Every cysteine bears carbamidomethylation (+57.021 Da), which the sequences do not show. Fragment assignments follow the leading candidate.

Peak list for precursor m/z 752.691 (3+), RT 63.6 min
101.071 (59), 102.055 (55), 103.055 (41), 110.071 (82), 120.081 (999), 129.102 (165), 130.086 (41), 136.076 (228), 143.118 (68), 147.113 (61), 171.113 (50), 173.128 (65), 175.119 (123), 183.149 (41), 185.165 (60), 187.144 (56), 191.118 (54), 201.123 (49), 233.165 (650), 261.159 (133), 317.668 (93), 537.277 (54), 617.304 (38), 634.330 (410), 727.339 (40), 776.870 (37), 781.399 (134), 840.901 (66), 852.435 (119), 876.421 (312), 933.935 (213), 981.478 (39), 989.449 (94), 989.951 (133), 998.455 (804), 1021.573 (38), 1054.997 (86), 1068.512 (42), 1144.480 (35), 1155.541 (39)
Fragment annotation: -
Candidate: none found
Observed mass: 2255.051 Da

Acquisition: Enzymatic digestion was performed using trypsin. Acquisition instrument: Q Exactive HF-X.